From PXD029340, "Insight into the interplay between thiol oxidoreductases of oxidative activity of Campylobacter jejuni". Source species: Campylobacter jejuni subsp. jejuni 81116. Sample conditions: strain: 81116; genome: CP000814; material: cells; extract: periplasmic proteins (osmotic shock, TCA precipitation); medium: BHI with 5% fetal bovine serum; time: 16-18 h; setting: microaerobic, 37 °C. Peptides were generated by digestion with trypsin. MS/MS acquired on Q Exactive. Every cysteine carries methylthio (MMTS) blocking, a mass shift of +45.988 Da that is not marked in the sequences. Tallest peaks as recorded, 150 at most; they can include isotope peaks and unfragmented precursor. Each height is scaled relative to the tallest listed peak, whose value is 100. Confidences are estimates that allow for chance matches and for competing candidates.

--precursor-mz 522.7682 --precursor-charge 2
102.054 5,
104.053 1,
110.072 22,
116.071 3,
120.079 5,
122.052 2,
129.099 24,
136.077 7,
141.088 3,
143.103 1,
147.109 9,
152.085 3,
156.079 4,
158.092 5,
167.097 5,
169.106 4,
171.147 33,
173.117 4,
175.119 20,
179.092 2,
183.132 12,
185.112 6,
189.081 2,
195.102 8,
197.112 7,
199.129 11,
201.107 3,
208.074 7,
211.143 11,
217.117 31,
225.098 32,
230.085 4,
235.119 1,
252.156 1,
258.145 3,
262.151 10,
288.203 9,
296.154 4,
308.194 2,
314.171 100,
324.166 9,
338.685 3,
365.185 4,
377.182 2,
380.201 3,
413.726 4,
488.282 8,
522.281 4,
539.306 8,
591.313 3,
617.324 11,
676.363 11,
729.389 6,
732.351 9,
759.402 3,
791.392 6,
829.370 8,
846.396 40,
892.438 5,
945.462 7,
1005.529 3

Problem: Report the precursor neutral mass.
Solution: Using (m/z − 1.00728) × 2, the mass is 1043.522 Da.

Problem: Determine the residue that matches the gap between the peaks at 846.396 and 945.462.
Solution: A gap of 99.066 fits valine (V), residue mass 99.068.

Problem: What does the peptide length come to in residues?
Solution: A total of 9 residues.

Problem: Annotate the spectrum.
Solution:
m/z 175.119: y1
m/z 288.203: y2
m/z 488.282: y4
m/z 617.324: y5
m/z 732.351: y6
m/z 846.396: y7
m/z 945.462: y8
m/z 158.092: y1-NH3
m/z 829.370: y7-NH3
m/z 171.147: a2
m/z 314.171: int(AEL)
m/z 102.054: Imm-E

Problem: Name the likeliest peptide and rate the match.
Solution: VVNDEAELR
Confidence: 99%

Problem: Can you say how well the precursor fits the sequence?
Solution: A theoretical m/z of 522.7696 puts the error at -2.8 ppm.

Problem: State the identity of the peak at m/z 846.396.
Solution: The identity of the m/z 846.396 peak is y7: the last 7 residues (NDEAELR), charge 1+.

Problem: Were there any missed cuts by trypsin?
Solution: Missed cleavages: none.

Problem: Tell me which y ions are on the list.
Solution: y1, y2, y4, y5, y6, y7 and y8.